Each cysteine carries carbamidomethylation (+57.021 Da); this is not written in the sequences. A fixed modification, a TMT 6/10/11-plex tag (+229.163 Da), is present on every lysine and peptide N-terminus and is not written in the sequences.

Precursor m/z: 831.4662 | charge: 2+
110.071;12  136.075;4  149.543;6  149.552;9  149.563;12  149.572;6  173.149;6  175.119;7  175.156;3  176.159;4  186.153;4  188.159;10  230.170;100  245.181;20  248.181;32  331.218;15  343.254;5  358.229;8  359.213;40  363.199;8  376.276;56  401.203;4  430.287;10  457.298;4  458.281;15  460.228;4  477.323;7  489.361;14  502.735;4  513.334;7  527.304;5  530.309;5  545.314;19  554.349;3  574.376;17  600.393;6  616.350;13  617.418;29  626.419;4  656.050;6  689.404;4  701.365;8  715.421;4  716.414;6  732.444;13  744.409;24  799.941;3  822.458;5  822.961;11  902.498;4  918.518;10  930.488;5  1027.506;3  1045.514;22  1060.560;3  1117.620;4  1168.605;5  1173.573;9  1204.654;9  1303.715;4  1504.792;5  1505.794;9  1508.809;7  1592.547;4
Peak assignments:
376.276	y1 +K
489.361	y2 +L
617.418	y3 +Q
732.444	y4 +D
918.518	y5 +W
1117.620	y7 +AQ
1204.654	y8 +S
1303.715	y9 +V
359.213	b1 +E
458.281	b2 +V
545.314	b3 +S
616.350	b4 +A
744.409	b5 +Q
930.488	b6 +W
1045.514	b7 +D
1173.573	b8 +Q
600.393	y3-17
715.421	y4-17
527.304	b3-18
1027.506	b7-18
331.218	a1
430.287	a2
716.414	a5
902.498	a6
822.458	precursor-18^2
822.961	precursor-17^2
230.170	tag ion
Leading candidate: EVSAQWDQLK
Certainty: 99%
Other possibilities: -
PTMs: only the fixed ones; Molecular formula: C69[13C]8H122N16[15N]2O22; Matched intensity: 63%; Bond coverage: 9 of 9; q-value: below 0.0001

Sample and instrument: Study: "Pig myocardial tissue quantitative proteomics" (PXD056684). The sample analysed here came from Sus scrofa domesticus. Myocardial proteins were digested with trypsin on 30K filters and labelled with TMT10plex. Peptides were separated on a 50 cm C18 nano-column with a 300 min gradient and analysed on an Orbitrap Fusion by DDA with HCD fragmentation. The sample: strain: Large White; material: myocardial tissue. Protease: trypsin. The mass spectrometer used was Orbitrap Fusion, with HCD as the fragmentation method.